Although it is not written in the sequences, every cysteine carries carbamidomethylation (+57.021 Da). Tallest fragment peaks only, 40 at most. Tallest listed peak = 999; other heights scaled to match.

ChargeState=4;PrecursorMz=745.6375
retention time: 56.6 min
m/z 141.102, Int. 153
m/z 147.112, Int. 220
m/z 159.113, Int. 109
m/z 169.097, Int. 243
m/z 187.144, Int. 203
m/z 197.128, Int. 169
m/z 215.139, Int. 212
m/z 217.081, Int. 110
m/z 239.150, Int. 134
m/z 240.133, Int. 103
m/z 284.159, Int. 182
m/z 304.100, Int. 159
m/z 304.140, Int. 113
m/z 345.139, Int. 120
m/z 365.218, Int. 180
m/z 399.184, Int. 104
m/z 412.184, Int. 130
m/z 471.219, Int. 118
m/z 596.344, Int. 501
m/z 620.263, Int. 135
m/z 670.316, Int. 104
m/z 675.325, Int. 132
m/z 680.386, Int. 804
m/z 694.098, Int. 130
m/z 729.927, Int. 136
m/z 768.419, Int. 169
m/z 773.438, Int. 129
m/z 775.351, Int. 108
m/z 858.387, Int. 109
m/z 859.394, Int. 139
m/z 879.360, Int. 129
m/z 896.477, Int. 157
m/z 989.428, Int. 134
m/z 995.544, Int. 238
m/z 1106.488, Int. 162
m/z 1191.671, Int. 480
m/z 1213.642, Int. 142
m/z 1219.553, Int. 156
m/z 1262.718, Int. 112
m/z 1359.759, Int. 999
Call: QKGDTSASTTAGDTLSVPAPVVQHEELIK
Estimated confidence: 90%
Also possible: nothing close
Modified residues: none | Formula: C127H211N35O47 | Calculated monoisotopic mass: 2978.5197 Da | Precursor mass error: +0.4 ppm | Explained intensity: 79% | Bond coverage: 11 of 28 | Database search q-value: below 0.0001 | Source protein: MICOS complex subunit MIC60 (IMMT, F1MXX0) | Organism: Bos taurus | Order taken from the database: Q1-S8, T9-L15, P20-V21, H24-E26
Peaks accounted for:
int. PA-CO 141.102
y1 147.112
int. PA 169.097
y3++ 187.144
int. VP 197.128
int. TL 215.139
int. DT 217.081
b2-H2O 239.150
b2-NH3 240.133
int. SVP 284.159
int. TAGD 345.139
int. VPAP 365.218
b4-NH3 412.184
y10++ 596.344
b7-H2O 670.316
y12++ 680.386
y13++ 729.927
y6 768.419
y14++ 773.438
b8 775.351
b9-H2O 858.387
b9-NH3 859.394
y7 896.477
y8 995.544
y10 1191.671
y11 1262.718
y12 1359.759

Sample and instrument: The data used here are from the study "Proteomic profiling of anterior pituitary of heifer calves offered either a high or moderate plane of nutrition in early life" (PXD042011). Sample source (organism): Bos taurus. Sample details: material: anterior pituitary; treatment: high plane of nutrition; time: 21 weeks of age. Protease used: trypsin. The measurements used Q Exactive HF as the mass spectrometer and HCD for fragmentation.